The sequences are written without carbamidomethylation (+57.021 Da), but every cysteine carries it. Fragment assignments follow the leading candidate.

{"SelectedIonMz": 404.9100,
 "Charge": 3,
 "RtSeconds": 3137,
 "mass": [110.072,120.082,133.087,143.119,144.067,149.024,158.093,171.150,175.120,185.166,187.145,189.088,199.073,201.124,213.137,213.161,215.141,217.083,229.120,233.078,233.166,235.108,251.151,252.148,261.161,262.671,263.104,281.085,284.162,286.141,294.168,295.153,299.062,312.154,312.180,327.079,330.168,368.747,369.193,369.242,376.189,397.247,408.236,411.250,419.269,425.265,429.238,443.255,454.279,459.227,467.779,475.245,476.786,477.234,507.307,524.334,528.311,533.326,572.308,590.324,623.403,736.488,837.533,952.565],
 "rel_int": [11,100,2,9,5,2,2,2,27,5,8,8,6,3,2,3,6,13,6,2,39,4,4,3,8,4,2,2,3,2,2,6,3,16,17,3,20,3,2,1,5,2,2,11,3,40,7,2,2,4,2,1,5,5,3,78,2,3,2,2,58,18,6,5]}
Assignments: 175.120 = y1+ +R | 312.180 = y2+ +H | 425.265 = y3+ +L | 213.137 = y3++ | 524.334 = y4+ +V | 262.671 = y4++ | 623.403 = y5+ +V | 736.488 = y6+ +L | 368.747 = y6++ | 837.533 = y7+ +T | 419.269 = y7++ | 952.565 = y8+ +D | 476.786 = y8++ | 533.326 = y9++ +L | 261.161 = b2+ +FL | 376.189 = b3+ +D | 477.234 = b4+ +T | 590.324 = b5+ +L | 158.093 = y1-NH3+ | 294.168 = y2-H2O+ | 295.153 = y2-NH3+ | 408.236 = y3-NH3+ | 507.307 = y4-NH3+ | 467.779 = y8-H2O++ | 459.227 = b4-H2O+ | 572.308 = b5-H2O+ | 233.166 = a2+ | 185.166 = internal-LV-CO | 187.145 = internal-TL-CO | 189.088 = internal-DT-CO | 199.073 = internal-DT-H2O | 201.124 = internal-LD-CO | 213.161 = internal-LV | 215.141 = internal-TL | 217.083 = internal-DT | 229.120 = internal-LD | 251.151 = internal-LH | 330.168 = internal-LDT | 429.238 = internal-DTLV | 443.255 = internal-LDTL | 110.072 = imm H | 120.082 = imm F
Suggested sequence: FLDTLVVLHR, probability 99%
Modified residues: none
Theoretical neutral mass: 1211.7026 Da
Intensity explained: 87%
Bond coverage: 9 of 9
Measured neutral mass: 1211.708 Da
Residues the ladder does not order: none

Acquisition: Sample organism: Homo sapiens. Fragmentation used: HCD.